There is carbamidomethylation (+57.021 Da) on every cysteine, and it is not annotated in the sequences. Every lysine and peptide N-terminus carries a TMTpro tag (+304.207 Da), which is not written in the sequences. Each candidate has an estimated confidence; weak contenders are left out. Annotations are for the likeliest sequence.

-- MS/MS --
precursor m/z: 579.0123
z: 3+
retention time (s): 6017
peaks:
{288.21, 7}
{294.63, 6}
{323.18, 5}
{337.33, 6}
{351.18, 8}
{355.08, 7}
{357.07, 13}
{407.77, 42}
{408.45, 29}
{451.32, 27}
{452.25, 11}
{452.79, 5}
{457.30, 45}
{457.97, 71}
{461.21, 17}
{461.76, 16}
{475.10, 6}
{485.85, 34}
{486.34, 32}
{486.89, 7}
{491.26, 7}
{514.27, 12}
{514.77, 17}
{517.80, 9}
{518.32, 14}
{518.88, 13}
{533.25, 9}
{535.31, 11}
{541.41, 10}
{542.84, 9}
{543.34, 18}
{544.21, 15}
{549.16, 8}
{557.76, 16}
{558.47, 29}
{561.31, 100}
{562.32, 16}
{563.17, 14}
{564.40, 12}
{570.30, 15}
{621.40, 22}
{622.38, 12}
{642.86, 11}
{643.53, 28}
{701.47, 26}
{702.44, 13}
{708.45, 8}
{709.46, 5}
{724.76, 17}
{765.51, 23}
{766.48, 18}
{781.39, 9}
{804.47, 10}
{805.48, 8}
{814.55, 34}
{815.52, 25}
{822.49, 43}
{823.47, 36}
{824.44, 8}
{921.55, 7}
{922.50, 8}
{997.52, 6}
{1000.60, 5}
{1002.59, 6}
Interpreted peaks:
b5++	457.30
y8	822.49
b4++	407.77
b4	814.55
b6++	485.85
y3	451.32
b3	701.47
y7	765.51
y5	621.40
b11++	724.76
y9++	461.21
b3 13C	702.44
b7++	514.27
y4	564.40
y5 13C	622.38
y3 13C	452.25
b10++	642.86
y10++	517.80
y6	708.45
y9	921.55
b1	491.26
y2	288.21
Sequence: WPILVGGSGLYIR (prob. 99%)
Elemental formula: C77[13C]7H132N18[15N]2O19
Explained intensity: 39%
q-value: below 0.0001
Protein: tRNA dimethylallyltransferase (miaA, A0A291QHE3)
Position in protein: 99-111
Protein's organism: Streptomyces formicae
Order not fixed by the main ion series: P2-I3, I12-R13

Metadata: The sample derives from Streptomyces formicae. Experimental condition: material: whole-cell biomass; medium: SFM agar; time: 5 days growth. Protease for the digest: trypsin. Spectra were acquired by CID fragmentation; the instrument was Orbitrap Eclipse. Fragment tolerance: 0.5 m/z.